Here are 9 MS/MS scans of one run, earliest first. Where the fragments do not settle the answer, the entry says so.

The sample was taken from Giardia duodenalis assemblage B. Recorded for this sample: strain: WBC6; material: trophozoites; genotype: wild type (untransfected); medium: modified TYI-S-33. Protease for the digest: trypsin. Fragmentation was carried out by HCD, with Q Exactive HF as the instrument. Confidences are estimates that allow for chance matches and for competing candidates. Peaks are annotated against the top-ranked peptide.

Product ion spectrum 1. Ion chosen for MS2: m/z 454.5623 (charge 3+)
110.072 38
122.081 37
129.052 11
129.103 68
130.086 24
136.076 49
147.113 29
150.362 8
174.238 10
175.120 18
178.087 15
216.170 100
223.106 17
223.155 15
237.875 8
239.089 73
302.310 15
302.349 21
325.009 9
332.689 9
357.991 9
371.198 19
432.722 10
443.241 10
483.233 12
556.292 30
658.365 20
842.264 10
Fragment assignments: -
Proposed sequence: none found
Neutral mass: 1360.665 Da

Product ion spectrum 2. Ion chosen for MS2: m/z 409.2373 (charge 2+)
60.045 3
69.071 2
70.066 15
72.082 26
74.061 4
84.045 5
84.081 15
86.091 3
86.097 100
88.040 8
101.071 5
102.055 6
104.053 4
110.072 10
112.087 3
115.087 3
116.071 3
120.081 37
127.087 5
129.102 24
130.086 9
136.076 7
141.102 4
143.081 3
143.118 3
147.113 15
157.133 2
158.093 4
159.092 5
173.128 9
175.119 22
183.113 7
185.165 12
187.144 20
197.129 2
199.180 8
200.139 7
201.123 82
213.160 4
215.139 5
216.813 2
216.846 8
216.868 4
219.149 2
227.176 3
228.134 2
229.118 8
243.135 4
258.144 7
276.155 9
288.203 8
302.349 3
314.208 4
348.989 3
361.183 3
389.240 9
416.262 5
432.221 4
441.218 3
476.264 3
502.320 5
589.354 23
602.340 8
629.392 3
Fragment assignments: {"y1": 147.113, "y2": 276.155, "y3": 389.240, "y4": 502.320, "y5": 589.354, "b2": 229.118, "y1-H2O": 129.102, "y1-NH3": 130.086, "y2-H2O": 258.144, "a1": 88.040, "a2": 201.123, "internal-II-CO": 199.180, "internal-IE-CO": 215.139, "internal-II": 227.176, "internal-IE": 243.135, "internal-ISI": 314.208, "S immonium": 60.045, "E-H2O immonium": 84.045, "K-NH3 immonium": 84.081, "L/I immonium": 86.097, "E immonium": 102.055}
Proposed sequence: DISIIEK - fair, 80%
Neutral mass: 816.460 Da

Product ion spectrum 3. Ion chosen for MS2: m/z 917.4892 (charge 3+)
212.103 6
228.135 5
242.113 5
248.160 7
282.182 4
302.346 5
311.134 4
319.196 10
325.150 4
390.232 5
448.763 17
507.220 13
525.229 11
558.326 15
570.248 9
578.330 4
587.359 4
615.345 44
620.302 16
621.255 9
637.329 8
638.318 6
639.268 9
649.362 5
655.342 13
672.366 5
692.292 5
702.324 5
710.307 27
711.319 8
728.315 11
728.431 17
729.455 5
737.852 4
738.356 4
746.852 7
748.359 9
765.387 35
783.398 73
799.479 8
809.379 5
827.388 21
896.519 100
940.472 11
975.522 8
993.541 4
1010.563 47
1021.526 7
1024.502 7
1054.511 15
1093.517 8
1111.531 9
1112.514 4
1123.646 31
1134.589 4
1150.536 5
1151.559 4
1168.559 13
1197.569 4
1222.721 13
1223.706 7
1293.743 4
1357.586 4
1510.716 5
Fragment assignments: -
Proposed sequence: unassigned
Neutral mass: 2749.446 Da

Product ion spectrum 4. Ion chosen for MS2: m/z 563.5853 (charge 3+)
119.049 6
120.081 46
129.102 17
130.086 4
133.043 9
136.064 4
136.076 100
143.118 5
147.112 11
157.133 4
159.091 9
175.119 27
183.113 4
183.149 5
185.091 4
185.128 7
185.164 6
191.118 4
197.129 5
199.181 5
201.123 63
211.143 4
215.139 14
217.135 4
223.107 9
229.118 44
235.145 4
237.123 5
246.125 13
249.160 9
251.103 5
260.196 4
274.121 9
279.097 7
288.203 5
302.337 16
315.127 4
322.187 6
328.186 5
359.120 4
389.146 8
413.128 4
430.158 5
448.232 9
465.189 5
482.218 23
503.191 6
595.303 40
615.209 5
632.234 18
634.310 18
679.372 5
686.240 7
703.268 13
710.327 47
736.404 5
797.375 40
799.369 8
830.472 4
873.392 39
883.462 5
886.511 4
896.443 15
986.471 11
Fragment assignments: -
Proposed sequence: no confident match
Neutral mass: 1687.734 Da

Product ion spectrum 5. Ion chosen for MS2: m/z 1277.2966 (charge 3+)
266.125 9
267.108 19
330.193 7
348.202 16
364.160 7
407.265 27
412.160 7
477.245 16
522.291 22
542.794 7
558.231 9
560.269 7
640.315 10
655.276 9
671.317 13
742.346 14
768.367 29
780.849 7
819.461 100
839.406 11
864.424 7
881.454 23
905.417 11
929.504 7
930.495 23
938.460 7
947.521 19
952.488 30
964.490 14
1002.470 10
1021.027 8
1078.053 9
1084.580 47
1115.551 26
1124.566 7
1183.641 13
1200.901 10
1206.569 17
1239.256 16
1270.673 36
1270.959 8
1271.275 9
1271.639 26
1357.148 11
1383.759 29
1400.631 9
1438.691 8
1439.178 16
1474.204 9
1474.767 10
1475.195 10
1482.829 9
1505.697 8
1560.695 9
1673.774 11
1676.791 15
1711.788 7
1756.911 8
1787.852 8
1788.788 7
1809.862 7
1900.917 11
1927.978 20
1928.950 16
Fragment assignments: -
Proposed sequence: no peptide assigned
Neutral mass: 3828.868 Da
Seems to contain ions of: IPHEYQLAYGC[Carbamidomethyl]NNLNLGNNC[Carbamidomethyl]VLSVHQPTVDFIK (3+, m/z 1276.63): b3 348.202, y3 407.265, b4 477.245, y4 522.291, b6 768.367, y7 819.461, b7 881.454, y8 947.521, b8 952.488, y9 1084.580, b9 1115.551, y10 1183.641, y11 1270.673, y12 1383.759, y13 1482.829, b13 1560.695, b14 1673.774, y15 1756.911, y17 1927.978

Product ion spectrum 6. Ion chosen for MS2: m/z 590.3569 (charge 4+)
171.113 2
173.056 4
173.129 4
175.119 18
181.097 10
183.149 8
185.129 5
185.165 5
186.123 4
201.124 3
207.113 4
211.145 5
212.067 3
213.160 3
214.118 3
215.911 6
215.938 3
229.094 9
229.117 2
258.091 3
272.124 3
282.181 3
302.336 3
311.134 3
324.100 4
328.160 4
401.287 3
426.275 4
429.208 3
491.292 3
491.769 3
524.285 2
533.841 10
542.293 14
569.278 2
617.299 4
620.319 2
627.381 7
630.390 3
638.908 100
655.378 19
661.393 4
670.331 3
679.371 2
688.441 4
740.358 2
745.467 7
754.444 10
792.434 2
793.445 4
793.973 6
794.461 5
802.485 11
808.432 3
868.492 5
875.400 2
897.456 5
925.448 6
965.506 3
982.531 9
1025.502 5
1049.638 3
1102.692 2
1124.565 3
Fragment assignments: -
Proposed sequence: unidentified
Neutral mass: 2357.398 Da

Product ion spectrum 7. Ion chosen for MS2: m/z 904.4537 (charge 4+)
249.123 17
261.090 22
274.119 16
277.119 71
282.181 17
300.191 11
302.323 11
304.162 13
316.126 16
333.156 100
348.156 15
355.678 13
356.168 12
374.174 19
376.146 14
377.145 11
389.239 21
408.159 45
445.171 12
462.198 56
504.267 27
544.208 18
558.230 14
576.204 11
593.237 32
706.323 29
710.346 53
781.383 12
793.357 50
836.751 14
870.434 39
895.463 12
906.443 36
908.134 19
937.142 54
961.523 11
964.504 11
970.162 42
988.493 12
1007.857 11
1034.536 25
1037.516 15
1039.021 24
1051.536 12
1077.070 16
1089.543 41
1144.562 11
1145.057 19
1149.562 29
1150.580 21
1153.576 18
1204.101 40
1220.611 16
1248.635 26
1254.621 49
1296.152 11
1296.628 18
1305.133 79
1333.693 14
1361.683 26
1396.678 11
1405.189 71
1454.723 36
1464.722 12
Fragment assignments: {"y3": 389.239, "y4": 504.267, "y7": 793.357, "y8": 906.443, "y9": 1034.536, "y10": 1149.562, "y11": 1248.635, "y16 2+": 895.463, "y18 2+": 988.493, "y19 2+": 1039.021, "y20 2+": 1089.543, "y21 2+": 1153.576, "y22 2+": 1204.101, "y23 2+": 1254.621, "y23 3+": 836.751, "y24 2+": 1305.133, "y24 3+": 870.434, "y25 2+": 1361.683, "y25 3+": 908.134, "y26 2+": 1405.189, "y26 3+": 937.142, "y28 3+": 1007.857, "y29 3+": 1051.536, "b3": 333.156, "b4": 462.198, "b5": 593.237, "b6": 706.323, "b27 2+": 1454.723, "b27 3+": 970.162, "b29 3+": 1037.516, "y21-H2O 2+": 1144.562, "y21-NH3 2+": 1145.057, "y24-H2O 2+": 1296.152, "y24-NH3 2+": 1296.628, "y26-NH3 2+": 1396.678, "b3-NH3": 316.126, "b4-NH3": 445.171, "b5-NH3": 576.204, "internal-FE-CO": 249.123, "internal-EM": 261.090, "internal-FE": 277.119, "internal-IVS-H2O": 282.181, "internal-IVS": 300.191, "internal-AFE": 348.156, "internal-EMI": 374.174, "internal-FEM": 408.159}
Proposed sequence: NAFEMIVSITTTQTTADKEGNIVDKISSDDLEK with an M+1 precursor - good, 90%
Theoretical neutral mass: 3612.7717 Da; Matched intensity: 83%; Neutral mass: 3613.786 Da (M+1 peak); Residues the ladder does not order: N1-F3, A16-D17, K18-I22, S28-D29, L31-K33

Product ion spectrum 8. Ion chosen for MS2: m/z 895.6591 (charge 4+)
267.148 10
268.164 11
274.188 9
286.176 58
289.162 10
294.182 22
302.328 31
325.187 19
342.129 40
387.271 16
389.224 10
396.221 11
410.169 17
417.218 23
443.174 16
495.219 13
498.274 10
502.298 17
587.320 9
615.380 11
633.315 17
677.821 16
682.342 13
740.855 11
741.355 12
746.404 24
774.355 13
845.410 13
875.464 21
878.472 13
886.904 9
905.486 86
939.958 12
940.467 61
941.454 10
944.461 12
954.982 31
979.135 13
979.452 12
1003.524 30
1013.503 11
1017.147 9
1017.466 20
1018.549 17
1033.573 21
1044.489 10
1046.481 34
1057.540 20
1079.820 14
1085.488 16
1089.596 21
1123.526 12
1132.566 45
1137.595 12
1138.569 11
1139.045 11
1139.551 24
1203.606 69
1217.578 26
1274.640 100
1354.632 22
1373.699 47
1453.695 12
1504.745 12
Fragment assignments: -
Proposed sequence: no confident match
Neutral mass: 3578.607 Da
Seems to contain ions of: TALMVAAEQEMLDIVR (2+, m/z 895.46): y2 274.188, b3 286.176, y3 387.271, b4 417.218, y4 502.298, b6 587.320, y5 615.380, y7 875.464, y8 1003.524, y9 1132.566, y10 1203.606, y11 1274.640, y13 1504.745

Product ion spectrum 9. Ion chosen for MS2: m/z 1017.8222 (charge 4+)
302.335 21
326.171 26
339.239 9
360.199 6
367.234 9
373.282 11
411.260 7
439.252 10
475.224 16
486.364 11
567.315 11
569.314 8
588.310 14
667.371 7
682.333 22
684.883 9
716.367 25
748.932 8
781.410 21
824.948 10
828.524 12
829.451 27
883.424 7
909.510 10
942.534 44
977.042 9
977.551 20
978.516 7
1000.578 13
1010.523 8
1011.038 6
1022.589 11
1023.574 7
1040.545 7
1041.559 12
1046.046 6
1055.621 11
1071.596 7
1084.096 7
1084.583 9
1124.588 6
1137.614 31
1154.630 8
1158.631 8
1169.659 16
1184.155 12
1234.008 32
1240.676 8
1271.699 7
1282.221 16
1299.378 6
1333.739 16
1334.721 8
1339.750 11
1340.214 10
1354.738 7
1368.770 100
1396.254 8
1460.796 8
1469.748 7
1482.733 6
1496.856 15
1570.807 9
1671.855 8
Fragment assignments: -
Proposed sequence: not identified
Neutral mass: 4067.260 Da